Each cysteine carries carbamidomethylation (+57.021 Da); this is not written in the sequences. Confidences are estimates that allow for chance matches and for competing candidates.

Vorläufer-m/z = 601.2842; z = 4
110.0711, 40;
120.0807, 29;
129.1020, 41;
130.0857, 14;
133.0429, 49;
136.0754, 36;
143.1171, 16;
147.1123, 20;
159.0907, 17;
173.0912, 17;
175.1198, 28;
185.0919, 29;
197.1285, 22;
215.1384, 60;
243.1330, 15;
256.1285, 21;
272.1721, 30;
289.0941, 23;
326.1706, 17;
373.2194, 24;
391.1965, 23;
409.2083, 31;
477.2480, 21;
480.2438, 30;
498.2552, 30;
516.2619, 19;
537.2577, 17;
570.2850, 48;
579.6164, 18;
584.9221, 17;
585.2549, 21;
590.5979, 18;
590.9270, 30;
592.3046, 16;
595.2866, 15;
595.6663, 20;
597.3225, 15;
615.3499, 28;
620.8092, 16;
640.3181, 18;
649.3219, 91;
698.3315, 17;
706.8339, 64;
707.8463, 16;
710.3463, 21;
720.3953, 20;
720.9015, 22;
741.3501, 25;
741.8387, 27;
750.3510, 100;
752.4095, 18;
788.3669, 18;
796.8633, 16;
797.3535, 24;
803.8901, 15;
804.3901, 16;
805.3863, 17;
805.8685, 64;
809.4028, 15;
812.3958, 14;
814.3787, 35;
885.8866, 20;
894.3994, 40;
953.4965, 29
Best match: ELTTAVCQSDGTWSNHNKTPR
Match confidence: 99%
Formula: C99H156N32O36S | Theoretical neutral mass: 2401.1081 Da | Bond coverage: 14 of 20
Peak labels: 110.0711: imm(H); 133.0429: imm(C(cam)); 159.0907: imm(W); 173.0912: internal-TA; 175.1198: y1+; 215.1384: a2+; 243.1330: b2+; 272.1721: y2+; 289.0941: internal-CQ; 326.1706: b3-H2O+; 373.2194: y3+; 477.2480: y8++; 498.2552: b5-H2O+; 516.2619: b5+; 570.2850: y9++; 597.3225: b6-H2O+; 615.3499: y5+; 620.8092: y10++; 640.3181: y11-H2O++; 649.3219: y11++; 698.3315: y12-NH3++; 706.8339: y12++; 741.3501: y13-H2O++; 741.8387: y13-NH3++; 750.3510: y13++; 752.4095: y6+; 805.3863: y14-H2O++; 805.8685: y14-NH3++; 814.3787: y14++; 885.8866: b16-NH3++; 894.3994: b16++; 953.4965: y8+

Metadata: Recorded for this sample: run type: standard. Ion dissociation was performed by HCD. Sample: chemically synthesised peptides.